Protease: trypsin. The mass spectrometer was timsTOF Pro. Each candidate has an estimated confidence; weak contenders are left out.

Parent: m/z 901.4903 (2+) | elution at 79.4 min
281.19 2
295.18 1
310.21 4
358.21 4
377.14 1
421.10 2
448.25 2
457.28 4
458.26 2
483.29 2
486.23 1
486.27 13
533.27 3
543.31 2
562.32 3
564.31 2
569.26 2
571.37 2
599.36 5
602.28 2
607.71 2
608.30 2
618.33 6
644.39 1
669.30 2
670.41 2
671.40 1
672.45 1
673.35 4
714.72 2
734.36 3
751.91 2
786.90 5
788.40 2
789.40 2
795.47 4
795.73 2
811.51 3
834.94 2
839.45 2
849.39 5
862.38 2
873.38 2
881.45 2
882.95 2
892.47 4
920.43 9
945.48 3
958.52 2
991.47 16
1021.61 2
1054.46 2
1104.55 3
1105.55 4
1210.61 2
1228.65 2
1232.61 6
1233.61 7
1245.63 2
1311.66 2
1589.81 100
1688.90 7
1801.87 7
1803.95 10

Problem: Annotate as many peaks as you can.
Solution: y7 734.36; y8 849.39; y9 920.43; y10 991.47; y11 1104.55; y12 1232.61; y13^2 673.35; y15 1589.81; y16 1688.90; b3 310.21; b4 457.28; y4-NH3 458.26; y15-NH3^2 786.90; prec-H2O^2 892.47; internal-PFI 358.21; internal-PFIQ 486.27; y12 isotope 1233.61

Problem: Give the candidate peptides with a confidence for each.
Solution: IVPFIQLAADDGSITNK
Confidence in the match: near certain

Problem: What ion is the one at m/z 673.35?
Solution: Peak m/z 673.35 -> y13^2: the last 13 residues (IQLAADDGSITNK), charge 2+.